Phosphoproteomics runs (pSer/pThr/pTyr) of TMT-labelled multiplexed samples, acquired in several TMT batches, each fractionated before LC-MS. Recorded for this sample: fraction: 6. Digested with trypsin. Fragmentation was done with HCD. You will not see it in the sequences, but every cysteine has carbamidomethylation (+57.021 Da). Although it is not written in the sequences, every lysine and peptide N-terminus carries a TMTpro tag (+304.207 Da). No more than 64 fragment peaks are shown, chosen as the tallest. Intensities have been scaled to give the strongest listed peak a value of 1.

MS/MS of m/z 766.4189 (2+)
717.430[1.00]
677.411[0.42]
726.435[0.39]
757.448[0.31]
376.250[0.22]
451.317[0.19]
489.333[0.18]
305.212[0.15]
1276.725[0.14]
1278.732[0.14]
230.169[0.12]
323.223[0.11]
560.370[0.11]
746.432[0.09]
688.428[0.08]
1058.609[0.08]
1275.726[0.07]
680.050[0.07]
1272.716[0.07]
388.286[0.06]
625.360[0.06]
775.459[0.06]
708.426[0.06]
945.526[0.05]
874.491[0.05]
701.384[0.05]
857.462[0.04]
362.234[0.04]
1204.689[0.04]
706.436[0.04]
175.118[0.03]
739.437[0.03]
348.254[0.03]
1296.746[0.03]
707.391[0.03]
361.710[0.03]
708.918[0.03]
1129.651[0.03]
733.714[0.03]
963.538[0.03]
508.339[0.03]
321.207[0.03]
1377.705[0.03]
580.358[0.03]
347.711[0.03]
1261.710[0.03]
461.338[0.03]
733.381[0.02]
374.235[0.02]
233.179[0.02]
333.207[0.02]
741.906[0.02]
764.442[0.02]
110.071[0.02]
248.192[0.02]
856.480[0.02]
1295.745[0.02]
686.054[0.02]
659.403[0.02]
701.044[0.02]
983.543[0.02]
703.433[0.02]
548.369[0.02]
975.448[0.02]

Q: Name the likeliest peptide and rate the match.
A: AIAQS[Phospho]PEK
Estimated confidence: 0.99

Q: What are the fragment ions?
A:
precursor-H3PO4(2+) 717.430
y3 677.411
b5-H3PO4 757.448
b1 376.250
y1 451.317
b2 489.333
tag ion 305.212
b3 560.370
y4-H3PO4 746.432
b4 688.428
y7-H3PO4 1058.609
y6-H3PO4 945.526
y5-H3PO4 874.491
a1 348.254
y2 580.358
a2 461.338
y3-H2O 659.403
b7-H3PO4 983.543

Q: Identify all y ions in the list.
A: y1, y2 and y3.

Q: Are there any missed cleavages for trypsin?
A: It has none.